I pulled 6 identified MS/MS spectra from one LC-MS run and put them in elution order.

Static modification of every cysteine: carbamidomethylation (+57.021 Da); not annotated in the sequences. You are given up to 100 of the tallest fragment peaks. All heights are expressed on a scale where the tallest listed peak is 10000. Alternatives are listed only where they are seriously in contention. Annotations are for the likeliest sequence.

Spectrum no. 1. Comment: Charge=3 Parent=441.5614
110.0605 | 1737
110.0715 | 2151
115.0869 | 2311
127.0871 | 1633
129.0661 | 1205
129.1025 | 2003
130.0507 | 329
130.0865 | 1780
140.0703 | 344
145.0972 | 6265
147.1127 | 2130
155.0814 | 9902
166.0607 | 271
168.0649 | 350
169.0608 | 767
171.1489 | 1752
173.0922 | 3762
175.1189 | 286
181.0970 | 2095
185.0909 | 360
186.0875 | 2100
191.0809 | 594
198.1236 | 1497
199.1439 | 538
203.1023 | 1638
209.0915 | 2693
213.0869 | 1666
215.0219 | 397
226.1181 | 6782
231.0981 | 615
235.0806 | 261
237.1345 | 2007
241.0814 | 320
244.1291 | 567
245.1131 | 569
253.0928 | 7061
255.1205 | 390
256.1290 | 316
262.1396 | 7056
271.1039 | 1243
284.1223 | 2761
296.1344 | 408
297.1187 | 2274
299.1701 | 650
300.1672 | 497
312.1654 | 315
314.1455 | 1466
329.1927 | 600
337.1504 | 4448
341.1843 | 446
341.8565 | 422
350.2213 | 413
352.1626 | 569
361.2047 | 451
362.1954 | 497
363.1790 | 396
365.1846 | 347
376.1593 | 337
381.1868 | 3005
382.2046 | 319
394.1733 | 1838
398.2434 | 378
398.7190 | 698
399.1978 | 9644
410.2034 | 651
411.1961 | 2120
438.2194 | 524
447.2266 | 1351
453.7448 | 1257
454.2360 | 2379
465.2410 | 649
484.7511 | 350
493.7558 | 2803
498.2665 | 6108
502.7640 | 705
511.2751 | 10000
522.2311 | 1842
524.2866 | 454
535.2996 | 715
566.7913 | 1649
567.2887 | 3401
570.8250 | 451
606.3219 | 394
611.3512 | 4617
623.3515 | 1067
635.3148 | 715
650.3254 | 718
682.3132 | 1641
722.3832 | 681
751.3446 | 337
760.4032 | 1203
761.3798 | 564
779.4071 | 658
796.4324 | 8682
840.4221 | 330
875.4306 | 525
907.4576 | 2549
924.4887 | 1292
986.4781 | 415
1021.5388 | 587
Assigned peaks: y1 +K = 147.1127, y2 +D = 262.1396, y3 +H = 399.1978, y4 +V = 498.2665, y5 +L = 611.3512, y7 +GQ = 796.4324, y7 2+ = 398.7190, y9 +PQ = 1021.5388, y9 2+ = 511.2751, y9 3+ = 341.1843, b2 +AT = 173.0922, y1-H2O = 129.1025, y1-NH3 = 130.0865, y2-H2O = 244.1291, y2-NH3 = 245.1131, y3-H2O = 381.1868, y6-NH3 = 722.3832, y6-H2O 2+ = 361.2047, y7-NH3 = 779.4071, y8-H2O 2+ = 453.7448, y8-NH3 2+ = 454.2360, y9-NH3 2+ = 502.7640, y10-H2O 2+ = 566.7913, b2-H2O = 155.0814, b3-H2O = 284.1223, b9-NH3 = 907.4576, a2 = 145.0972, internal QG = 186.0875, internal PQ-CO = 198.1236, internal TE-CO = 203.1023, internal TE-H2O = 213.0869, internal PQ = 226.1181, internal TE = 231.0981, internal VH = 237.1345, internal HD = 253.0928, internal GQL = 299.1701, internal QGQ = 314.1455, internal LVH = 350.2213, internal VHD = 352.1626, internal PQGQ = 411.1961, internal PQGQLV = 623.3515, H immonium = 110.0715
Sequences that fit:
1) ATEPQGQLVHDK: 99%
Chemical formula: C56H91N17O20
Mass error: -0.2 ppm

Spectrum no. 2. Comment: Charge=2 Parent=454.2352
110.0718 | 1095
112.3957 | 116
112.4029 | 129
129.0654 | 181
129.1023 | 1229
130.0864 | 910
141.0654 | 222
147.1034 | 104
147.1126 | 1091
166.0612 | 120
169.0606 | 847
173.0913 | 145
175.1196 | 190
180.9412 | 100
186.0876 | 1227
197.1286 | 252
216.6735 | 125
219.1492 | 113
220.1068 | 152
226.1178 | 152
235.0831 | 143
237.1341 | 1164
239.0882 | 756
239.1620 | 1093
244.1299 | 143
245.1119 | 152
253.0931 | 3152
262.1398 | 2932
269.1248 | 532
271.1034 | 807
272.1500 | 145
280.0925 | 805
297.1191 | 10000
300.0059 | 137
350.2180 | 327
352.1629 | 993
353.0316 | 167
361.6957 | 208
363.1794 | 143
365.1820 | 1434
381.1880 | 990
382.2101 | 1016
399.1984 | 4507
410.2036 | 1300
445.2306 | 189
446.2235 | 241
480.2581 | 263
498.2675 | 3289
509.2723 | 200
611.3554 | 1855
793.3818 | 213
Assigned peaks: y1 +K = 147.1126, y2 +D = 262.1398, y3 +H = 399.1984, y4 +V = 498.2675, y5 +L = 611.3554, b2 +[Gln->pyro-Glu]-QG = 169.0606, b3 +Q = 297.1191, b4 +L = 410.2036, b5 +V = 509.2723, y1-H2O = 129.1023, y1-NH3 = 130.0864, y2-H2O = 244.1299, y2-NH3 = 245.1119, y3-H2O = 381.1880, y4-H2O = 480.2581, y6-NH3 2+ = 361.6957, b3-NH3 = 280.0925, a2 = 141.0654, a3 = 269.1248, a4 = 382.2101, precursor-H2O 2+ = 445.2306, internal GQ = 186.0876, internal VH = 237.1341, internal HD = 253.0931, internal LVH = 350.2180, internal VHD = 352.1629, H immonium = 110.0718
Sequences that fit:
1) [Gln->pyro-Glu]-QGQLVHDK: 99%
Chemical formula: C39H62N12O13
Mass error: -0.1 ppm

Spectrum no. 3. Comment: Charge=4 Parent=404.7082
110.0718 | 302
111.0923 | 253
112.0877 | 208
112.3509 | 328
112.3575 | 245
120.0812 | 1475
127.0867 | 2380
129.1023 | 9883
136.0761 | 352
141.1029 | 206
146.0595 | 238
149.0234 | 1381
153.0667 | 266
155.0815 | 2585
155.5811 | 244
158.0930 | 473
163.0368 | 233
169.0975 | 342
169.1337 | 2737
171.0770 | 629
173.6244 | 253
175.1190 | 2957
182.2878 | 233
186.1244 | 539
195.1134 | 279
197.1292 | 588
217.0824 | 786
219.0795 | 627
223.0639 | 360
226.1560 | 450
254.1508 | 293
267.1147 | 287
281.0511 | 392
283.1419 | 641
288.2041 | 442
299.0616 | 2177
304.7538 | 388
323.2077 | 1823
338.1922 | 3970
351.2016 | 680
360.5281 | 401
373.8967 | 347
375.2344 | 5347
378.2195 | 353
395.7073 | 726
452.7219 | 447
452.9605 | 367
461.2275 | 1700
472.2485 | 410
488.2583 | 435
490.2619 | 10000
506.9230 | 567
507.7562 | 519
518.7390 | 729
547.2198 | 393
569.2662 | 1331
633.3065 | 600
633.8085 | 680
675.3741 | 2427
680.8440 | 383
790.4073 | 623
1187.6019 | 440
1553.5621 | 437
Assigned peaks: y1 +R = 175.1190, y2 +I = 288.2041, y3 +S = 375.2344, y4 +D = 490.2619, y6 +GK = 675.3741, y6 2+ = 338.1922, y7 +D = 790.4073, y7 2+ = 395.7073, y8 2+ +M = 461.2275, y9 2+ +D = 518.7390, y10 2+ +T = 569.2662, y11 2+ +K = 633.3065, y14 3+ +GPV = 506.9230, b2 +PG = 155.0815, b4 +PV = 351.2016, y1-NH3 = 158.0930, y4-H2O = 472.2485, a2 = 127.0867, a4 = 323.2077, internal PV-CO = 169.1337, internal GK = 186.1244, internal PV = 197.1292, internal TD = 217.0824, internal GPV = 254.1508, R-NH3 immonium = 112.0877, y11 2+ 13C = 633.8085
Sequences that fit:
1) PGPVKTDMDGKDSIR: 99%
Chemical formula: C67H114N20O24S
Mass error: +0.1 ppm

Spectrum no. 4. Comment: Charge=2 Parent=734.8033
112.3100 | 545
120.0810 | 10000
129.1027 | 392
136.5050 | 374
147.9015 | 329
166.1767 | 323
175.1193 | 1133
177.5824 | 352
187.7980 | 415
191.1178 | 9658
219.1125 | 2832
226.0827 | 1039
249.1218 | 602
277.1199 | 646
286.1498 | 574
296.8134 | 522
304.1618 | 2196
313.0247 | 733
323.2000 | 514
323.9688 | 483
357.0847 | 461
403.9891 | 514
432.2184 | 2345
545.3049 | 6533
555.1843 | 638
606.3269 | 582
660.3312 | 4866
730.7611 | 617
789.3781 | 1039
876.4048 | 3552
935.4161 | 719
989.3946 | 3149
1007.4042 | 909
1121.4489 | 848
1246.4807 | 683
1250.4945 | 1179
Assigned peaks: y1 +R = 175.1193, y2 +E = 304.1618, y3 +Q = 432.2184, y4 +L = 545.3049, y5 +D = 660.3312, y6 +E = 789.3781, y7 +S = 876.4048, y2-H2O = 286.1498, F immonium = 120.0810
Sequences that fit:
1) [Acetyl]-FENCSEDLQER: 99%
Chemical formula: C59H89N17O25S
Mass error: -1.1 ppm

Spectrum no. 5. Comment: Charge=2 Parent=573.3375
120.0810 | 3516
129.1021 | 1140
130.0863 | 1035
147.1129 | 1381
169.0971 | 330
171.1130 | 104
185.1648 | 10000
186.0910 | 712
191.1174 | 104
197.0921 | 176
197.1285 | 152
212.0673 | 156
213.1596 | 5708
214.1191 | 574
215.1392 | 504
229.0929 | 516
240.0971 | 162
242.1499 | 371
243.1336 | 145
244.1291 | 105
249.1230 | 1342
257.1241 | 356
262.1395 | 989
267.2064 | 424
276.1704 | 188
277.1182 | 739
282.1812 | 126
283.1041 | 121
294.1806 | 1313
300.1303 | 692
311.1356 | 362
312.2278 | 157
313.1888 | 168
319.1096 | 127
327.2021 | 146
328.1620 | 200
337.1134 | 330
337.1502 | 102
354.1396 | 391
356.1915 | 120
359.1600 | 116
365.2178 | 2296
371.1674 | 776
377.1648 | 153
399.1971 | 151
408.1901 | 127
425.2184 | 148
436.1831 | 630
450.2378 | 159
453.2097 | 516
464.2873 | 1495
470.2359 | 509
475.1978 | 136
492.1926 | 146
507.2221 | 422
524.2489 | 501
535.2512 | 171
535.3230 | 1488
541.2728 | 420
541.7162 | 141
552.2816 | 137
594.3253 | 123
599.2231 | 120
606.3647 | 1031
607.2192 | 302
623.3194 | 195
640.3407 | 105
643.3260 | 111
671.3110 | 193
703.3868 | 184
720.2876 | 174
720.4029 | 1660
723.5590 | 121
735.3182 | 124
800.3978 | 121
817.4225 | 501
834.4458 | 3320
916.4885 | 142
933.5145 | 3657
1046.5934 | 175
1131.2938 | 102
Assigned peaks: y1 +K = 147.1129, y2 +F = 294.1806, y3 +A = 365.2178, y4 +V = 464.2873, y5 +A = 535.3230, y6 +A = 606.3647, y7 +N = 720.4029, y8 +N = 834.4458, y9 +V = 933.5145, y10 +L = 1046.5934, b2 +VL = 213.1596, b3 +V = 312.2278, y1-H2O = 129.1021, y1-NH3 = 130.0863, y2-H2O = 276.1704, y8-NH3 = 817.4225, y9-NH3 = 916.4885, b6-NH3 = 594.3253, a2 = 185.1648, internal AV = 171.1130, internal VN = 214.1191, internal NN = 229.0929, internal AAV = 242.1499, internal NAA = 257.1241, internal NNA = 300.1303, internal AAVA = 313.1888, internal LVN = 327.2021, internal VNN = 328.1620, internal NAAV = 356.1915, internal NNAA = 371.1674, internal VNNA = 399.1971, F immonium = 120.0810
Sequences that fit:
1) VLVNNAAVAFK: 99%
Chemical formula: C53H88N14O14
Mass error: +0.0 ppm

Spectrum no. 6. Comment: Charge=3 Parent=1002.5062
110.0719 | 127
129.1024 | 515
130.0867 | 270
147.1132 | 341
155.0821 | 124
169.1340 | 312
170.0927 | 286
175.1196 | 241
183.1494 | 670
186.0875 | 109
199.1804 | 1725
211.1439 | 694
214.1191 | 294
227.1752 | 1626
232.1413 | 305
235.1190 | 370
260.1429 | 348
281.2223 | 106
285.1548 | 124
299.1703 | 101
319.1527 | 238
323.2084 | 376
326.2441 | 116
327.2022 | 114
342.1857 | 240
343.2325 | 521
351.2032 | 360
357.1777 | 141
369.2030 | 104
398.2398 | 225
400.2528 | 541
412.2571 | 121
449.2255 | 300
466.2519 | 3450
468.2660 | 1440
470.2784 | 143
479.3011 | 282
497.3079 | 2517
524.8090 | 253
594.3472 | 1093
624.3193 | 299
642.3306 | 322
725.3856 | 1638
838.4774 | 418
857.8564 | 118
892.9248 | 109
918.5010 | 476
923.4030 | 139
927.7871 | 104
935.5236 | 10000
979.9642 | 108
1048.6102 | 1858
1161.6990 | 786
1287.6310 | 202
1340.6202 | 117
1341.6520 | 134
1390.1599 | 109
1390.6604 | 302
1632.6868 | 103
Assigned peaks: y1 +R = 175.1196, y2 +G = 232.1413, y3 +H = 369.2030, y4 +P = 466.2519, y5 +K = 594.3472, y6 +M = 725.3856, y7 +I = 838.4774, y8 +P = 935.5236, y8 2+ = 468.2660, y9 +L = 1048.6102, y9 2+ = 524.8090, y10 +L = 1161.6990, b3 +TLK = 343.2325, y4-NH3 = 449.2255, y8-NH3 = 918.5010, internal LP-CO = 183.1494, internal LL-CO = 199.1804, internal LP = 211.1439, internal LL = 227.1752, internal PH = 235.1190, internal MK = 260.1429, internal PIM = 342.1857, internal NEL = 357.1777, internal PIMK = 470.2784, H immonium = 110.0719
Sequences that fit:
1) TLKTNFFATRNM[Oxidation]CNELLPIMKPHGR: 90%
Chemical formula: C131H213N39O36S3
Mass error: -7.6 ppm

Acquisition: Organism of origin: Homo sapiens. Ion dissociation was performed by HCD.